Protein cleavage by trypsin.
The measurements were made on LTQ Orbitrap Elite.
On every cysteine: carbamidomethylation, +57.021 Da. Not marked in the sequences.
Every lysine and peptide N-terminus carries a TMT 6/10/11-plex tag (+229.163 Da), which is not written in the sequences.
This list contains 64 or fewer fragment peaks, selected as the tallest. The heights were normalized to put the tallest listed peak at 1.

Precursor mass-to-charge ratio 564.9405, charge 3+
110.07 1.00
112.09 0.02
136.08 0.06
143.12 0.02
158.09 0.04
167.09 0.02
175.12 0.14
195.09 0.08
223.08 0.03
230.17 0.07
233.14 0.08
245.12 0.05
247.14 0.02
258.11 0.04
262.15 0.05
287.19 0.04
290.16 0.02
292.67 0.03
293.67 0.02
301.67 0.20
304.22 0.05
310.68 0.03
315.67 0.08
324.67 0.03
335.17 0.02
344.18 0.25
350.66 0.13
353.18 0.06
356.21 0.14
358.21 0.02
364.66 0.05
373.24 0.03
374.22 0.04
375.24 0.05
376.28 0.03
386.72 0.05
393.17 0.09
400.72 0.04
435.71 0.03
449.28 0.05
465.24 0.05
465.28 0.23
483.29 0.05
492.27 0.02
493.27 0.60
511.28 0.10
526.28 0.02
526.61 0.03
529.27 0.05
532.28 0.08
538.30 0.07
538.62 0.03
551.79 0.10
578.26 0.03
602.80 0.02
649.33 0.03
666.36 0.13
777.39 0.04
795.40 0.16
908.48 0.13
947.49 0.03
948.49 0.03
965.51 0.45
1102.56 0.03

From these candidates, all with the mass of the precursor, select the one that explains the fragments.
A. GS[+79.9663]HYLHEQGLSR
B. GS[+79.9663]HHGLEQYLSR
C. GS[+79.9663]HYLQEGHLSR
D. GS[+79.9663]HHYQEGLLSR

Answer: B
In terms of matched b and y ions, the counts are 6 for A, 14 for B, 6 for C and 8 for D.

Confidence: high, 99%
Explained peaks: imm. H at 110.07, imm. R-NH3 at 112.09, imm. Y at 136.08, y_1-NH3+ at 158.09, internal HG-CO at 167.09, y_1+ at 175.12, internal HG at 195.09, cleaved tag at 230.17, y_2-NH3+ at 245.12, b_3-H3PO4++ at 247.14, internal EQ at 258.11, y_2+ at 262.15, b_1+ at 287.19, b_4-H3PO4++ at 315.67, y_5-H2O++ at 324.67, b_5-H3PO4++ at 344.18, b_2-H3PO4+ at 356.21, y_3-NH3+ at 358.21, b_4++ at 364.66, y_3+ at 375.24, b_5++ at 393.17, b_6-H3PO4++ at 400.72, b_7-H3PO4++ at 465.24, b_3-H3PO4+ at 493.27, b_8-H3PO4++ at 529.27, p-H3PO4+++ at 532.28, y_4+ at 538.30, y_9++ at 551.79, b_8++ at 578.26, y_5-NH3+ at 649.33, y_5+ at 666.36, y_6-H2O+ at 777.39, y_6+ at 795.40, y_7+ at 908.48, y_8-H2O+ at 947.49, y_8+ at 965.51, y_9+ at 1102.56